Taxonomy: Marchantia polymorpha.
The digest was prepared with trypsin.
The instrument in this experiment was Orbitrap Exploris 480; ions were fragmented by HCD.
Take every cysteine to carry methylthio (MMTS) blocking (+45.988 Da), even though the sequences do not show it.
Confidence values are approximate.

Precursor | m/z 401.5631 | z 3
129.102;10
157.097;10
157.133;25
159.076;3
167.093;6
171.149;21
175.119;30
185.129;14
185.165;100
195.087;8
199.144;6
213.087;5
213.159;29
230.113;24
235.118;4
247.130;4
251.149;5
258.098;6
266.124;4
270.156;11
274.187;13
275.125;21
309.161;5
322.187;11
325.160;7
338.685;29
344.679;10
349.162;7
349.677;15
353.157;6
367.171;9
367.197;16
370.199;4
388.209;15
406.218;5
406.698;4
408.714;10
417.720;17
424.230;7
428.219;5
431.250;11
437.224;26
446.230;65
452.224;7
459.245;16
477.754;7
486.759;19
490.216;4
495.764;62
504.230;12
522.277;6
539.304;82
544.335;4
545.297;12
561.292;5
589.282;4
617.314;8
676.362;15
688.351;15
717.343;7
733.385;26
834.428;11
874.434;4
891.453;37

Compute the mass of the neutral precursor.
The calculation (m/z − 1.00728) × 3 returns 1201.667 Da.

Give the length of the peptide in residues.
11 residues.

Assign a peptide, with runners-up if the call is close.
IVVGTGHHQVR
Confidence: 99%

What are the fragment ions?
y1 = 175.12, y2 = 274.19, y4 = 539.30, y4²⁺ = 270.16, y5 = 676.36, y5²⁺ = 338.69, y6 = 733.39, y6²⁺ = 367.20, y7 = 834.43, y7²⁺ = 417.72, y8 = 891.45, y8²⁺ = 446.23, y9²⁺ = 495.76, y10²⁺ = 545.30, b2 = 213.16, y4-NH3 = 522.28, y7-H2O²⁺ = 408.71, y8-NH3 = 874.43, y8-H2O²⁺ = 437.22, y9-H2O²⁺ = 486.76, a2 = 185.17, internal-VG-CO = 129.10, internal-VG = 157.10, internal-GT = 159.08, internal-GH-CO = 167.09, internal-VV-CO = 171.15, internal-GH = 195.09, internal-VV = 199.14, internal-HH-CO = 247.13, internal-HQ = 266.12, internal-HH = 275.13, internal-GTGH = 353.16

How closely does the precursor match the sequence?
The deviation from the calculated m/z of 401.5633 is -0.4 ppm.